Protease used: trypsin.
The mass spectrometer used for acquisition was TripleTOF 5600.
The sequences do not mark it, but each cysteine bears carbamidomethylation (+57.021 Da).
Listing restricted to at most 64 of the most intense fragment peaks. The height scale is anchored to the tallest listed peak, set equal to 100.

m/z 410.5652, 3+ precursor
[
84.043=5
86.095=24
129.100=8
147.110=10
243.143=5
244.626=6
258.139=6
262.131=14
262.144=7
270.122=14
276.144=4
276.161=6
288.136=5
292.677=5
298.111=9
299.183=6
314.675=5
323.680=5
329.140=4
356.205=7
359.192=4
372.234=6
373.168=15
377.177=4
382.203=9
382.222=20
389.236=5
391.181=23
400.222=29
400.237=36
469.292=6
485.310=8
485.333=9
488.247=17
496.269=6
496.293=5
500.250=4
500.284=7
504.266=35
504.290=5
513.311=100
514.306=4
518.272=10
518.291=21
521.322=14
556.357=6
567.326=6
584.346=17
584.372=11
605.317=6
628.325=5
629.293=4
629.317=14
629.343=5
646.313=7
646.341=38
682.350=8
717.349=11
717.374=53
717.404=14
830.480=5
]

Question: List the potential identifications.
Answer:
1. RAATLAQELEK (near certain, 99%)

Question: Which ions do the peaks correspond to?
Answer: 147.110 y1 | 389.236 y3 | 518.291 y4 | 646.341 y5 | 323.680 y5²⁺ | 717.374 y6 | 359.192 y6²⁺ | 299.183 b3 | 400.237 b4 | 513.311 b5 | 584.346 b6 | 292.677 b6²⁺ | 129.100 y1-H2O | 628.325 y5-H2O | 629.317 y5-NH3 | 314.675 y5-H2O²⁺ | 382.222 b4-H2O | 496.293 b5-NH3 | 567.326 b6-NH3 | 372.234 a4 | 556.357 a6 | 84.043 imm E-H2O | 86.095 imm L/I

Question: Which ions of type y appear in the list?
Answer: y1, y3, y4, y5 and y6.

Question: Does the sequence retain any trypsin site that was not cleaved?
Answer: 1: after R1.

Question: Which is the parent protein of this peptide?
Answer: Structural maintenance of chromosomes protein 1A (SMC1A, Q14683), residues 385 to 395.

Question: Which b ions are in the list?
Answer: b3, b4, b5 and b6.